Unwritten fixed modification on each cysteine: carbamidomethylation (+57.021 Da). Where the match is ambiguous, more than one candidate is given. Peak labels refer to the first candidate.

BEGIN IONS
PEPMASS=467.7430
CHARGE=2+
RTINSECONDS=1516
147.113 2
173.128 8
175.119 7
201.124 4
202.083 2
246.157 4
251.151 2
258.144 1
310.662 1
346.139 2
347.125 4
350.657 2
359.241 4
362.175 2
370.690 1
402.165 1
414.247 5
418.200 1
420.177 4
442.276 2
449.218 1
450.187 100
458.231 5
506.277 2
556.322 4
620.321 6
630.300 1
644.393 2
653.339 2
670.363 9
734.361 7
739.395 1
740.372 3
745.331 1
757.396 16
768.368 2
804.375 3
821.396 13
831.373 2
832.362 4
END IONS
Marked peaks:
175.119 → y1
246.157 → y2
359.241 → y3
506.277 → y4
620.321 → y5
310.662 → y5²⁺
734.361 → y6
821.396 → y7
201.124 → b2
442.276 → y4-CH4SO
556.322 → y5-CH4SO
670.363 → y6-CH4SO
757.396 → y7-CH4SO
804.375 → y7-NH3
173.128 → a2
Candidate sequences:
1. LSNNM[Oxidation]LAR	0.99
Formula: C37H67N13O13S
Calculated mass: 933.4702 Da
Precursor error: +1.3 ppm
Bonds covered: 7 of 7
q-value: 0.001
Protein match: Carboxypeptidase N subunit 2 (Cpn2, Q9DBB9)
Position in protein: 200-207
Taxon: Mus musculus
Observed mass: 933.471 Da
Residues the ladder does not order: none

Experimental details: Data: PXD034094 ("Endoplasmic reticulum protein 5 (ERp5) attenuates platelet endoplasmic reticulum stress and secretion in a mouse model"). Sample organism: Mus musculus. enzyme=trypsin. Instrument: Q Exactive HF (fragmentation by HCD).